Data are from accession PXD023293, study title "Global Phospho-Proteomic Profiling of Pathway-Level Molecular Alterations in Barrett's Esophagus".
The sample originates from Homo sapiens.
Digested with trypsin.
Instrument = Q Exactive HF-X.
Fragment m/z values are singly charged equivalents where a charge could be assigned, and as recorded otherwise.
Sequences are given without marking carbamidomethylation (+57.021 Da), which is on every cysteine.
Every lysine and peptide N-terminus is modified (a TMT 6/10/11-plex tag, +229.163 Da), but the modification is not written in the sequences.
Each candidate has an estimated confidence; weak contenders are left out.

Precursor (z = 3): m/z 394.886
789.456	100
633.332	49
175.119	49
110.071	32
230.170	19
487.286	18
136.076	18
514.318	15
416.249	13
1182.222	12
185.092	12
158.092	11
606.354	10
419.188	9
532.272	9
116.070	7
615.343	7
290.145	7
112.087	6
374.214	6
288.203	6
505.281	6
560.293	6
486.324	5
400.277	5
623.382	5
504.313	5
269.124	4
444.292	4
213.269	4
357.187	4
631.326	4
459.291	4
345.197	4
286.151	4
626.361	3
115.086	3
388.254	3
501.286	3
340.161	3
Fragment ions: y1 = 175.119, immonium H = 110.071, intact tag = 230.170, b3 = 514.318, y1-NH3 = 158.092, y3 = 419.188, y4 = 532.272, y2 = 290.145, immonium R-NH3 = 112.087, a3 = 486.324, b2 = 400.277
Top hit: LGNHLEDR
Chance of being right: 0.99
Molecular formula: C47[13C]4H84N15[15N]O16
Calculated mass: 1181.6356 Da
Share of listed intensity explained: 34%
Bonds covered: 6 of 7
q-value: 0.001
Protein match: CREB-binding protein (CREBBP, Q92793)
Position in protein: 1334-1341
Species: Homo sapiens
Neutral mass: 1181.636 Da